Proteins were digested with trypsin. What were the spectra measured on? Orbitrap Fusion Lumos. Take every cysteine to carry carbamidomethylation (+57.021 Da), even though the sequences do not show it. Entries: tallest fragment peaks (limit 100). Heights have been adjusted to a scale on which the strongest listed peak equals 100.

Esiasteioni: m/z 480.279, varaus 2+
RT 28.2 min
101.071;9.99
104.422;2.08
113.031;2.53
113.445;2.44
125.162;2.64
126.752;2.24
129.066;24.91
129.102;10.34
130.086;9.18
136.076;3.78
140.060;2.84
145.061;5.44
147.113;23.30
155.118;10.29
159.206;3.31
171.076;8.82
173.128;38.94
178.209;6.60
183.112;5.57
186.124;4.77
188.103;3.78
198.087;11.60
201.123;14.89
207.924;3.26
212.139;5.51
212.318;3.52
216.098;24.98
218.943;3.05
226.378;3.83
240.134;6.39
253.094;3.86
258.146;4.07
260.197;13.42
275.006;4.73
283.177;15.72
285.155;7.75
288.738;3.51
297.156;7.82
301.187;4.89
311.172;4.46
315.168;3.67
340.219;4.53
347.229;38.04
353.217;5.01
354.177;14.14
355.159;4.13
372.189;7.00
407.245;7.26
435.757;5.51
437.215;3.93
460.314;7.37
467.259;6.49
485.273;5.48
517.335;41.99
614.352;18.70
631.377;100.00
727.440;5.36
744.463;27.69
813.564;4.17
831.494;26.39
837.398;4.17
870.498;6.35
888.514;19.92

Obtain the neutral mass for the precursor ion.
Neutral mass = 2 × (m/z − 1.00728) = 958.543 Da.

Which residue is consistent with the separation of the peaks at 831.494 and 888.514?
With a residue mass of 57.021, glycine (G) matches the gap of 57.020.

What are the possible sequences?
1. AGSLNGLSLK (99%)

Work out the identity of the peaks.
- y1+, 147.113
- y2+, 260.197
- y3+, 347.229
- y4+, 460.314
- y5+, 517.335
- y6+, 631.377
- y7+, 744.463
- y8+, 831.494
- y9+, 888.514
- b2+, 129.066
- b3+, 216.098
- y1-H2O+, 129.102
- y1-NH3+, 130.086
- y6-NH3+, 614.352
- y7-NH3+, 727.440
- y8-H2O++, 407.245
- y9-H2O+, 870.498
- y9-H2O++, 435.757
- b3-H2O+, 198.087
- b4-H2O+, 311.172
- a2+, 101.071
- a3+, 188.103
- int(GS), 145.061
- int(SL-CO), 173.128
- int(SL-H2O), 183.112
- int(SL), 201.123
- int(GSL-H2O), 240.134
- int(GSL), 258.146
- int(LNG), 285.155
- int(SLN-H2O), 297.156
- int(SLN), 315.168
- int(GSLN), 372.189

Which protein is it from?
VWFA domain-containing protein (Fjoh_2058, A5FI82), residues 265 to 274.

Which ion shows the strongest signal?
Ion y6+ is the peak at m/z 631.377: the last 6 residues (NGLSLK), charge 1+.

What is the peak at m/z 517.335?
m/z 517.335 is identified as y5+, representing the last 5 residues (GLSLK), charge 1+.